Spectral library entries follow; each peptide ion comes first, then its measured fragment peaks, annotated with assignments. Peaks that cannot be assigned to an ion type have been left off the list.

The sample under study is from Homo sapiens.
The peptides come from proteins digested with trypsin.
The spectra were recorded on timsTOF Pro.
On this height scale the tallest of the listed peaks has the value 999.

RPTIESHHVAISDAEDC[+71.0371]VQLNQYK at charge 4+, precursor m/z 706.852
310.178 <95> (y2)
438.235 <71> (y3)
446.752 <85> (y7++)
479.750 <209> (b8++)
481.915 <84> (b13+++)
525.258 <53> (y8-NH3++)
529.284 <290> (b9++)
533.772 <50> (y8++)
535.249 <75> (y4-NH3)
552.277 <522> (y4)
564.802 <205> (b10++)
586.954 <89> (b16+++)
621.341 <233> (b11++)
644.972 <81> (b17+++)
665.362 <699> (y5)
722.370 <357> (b13++)
757.886 <353> (b14++)
776.398 <214> (y6-NH3)
793.419 <999> (y6)
796.383 <48> (b21+++)
821.428 <81> (b7)
822.409 <192> (b15++)
875.459 <72> (y7-NH3)
879.921 <495> (b16++)
892.489 <293> (y7)
966.945 <210> (b17++)
Estimated confidence: 0.99

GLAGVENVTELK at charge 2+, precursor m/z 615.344
286.139 <52> (internal GVE)
343.161 <76> (internal VEN)
370.247 <259> (a5)
371.234 <97> (y3-H2O)
389.240 <114> (y3)
398.241 <140> (b5)
400.185 <66> (internal GVEN)
444.208 <140> (internal ENVT)
490.290 <415> (y4)
521.279 <59> (y10-H2O++)
530.286 <67> (y10++)
589.361 <249> (y5)
606.831 <61> (parent-NH3++)
703.397 <397> (y6)
815.425 <127> (y7-NH3)
832.442 <999> (y7)
931.511 <341> (y8)
988.531 <989> (y9)
1059.563 <613> (y10)
Estimated confidence: 0.99